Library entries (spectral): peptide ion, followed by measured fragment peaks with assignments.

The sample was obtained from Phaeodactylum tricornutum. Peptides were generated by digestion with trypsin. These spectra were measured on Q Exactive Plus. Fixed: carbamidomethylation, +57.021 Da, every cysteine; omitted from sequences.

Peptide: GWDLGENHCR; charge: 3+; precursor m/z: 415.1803
[86.097, 100] (immonium L/I)
[88.040, 7] (immonium D)
[102.055, 15] (immonium E)
[110.071, 20] (immonium H)
[120.081, 18]
[129.102, 42]
[130.065, 13]
[130.086, 8]
[132.080, 55]
[136.075, 17]
[141.065, 7]
[147.112, 8]
[157.133, 11]
[159.076, 9] (internal GE-CO)
[159.091, 12] (immonium W)
[170.059, 12]
[175.118, 26] (y1)
[183.112, 7]
[187.070, 8] (internal GE)
[187.086, 30]
[197.128, 17]
[199.086, 7]
[201.123, 69] (internal DL-CO)
[204.134, 7]
[215.138, 8]
[216.113, 45] (a2)
[229.117, 11] (internal DL)
[244.108, 18] (b2)
[286.137, 6] (internal DLG)
[293.628, 6] (y4^2+)
[335.148, 14] (y2)
[344.975, 9]
[351.181, 7]
[378.146, 6] (y6-NH3^2+)
[386.660, 22] (y6^2+)
[443.198, 7] (y7^2+)
[472.208, 11] (y3)
[573.261, 13]
[586.249, 17] (y4)
[772.312, 35]
Certainty: 99%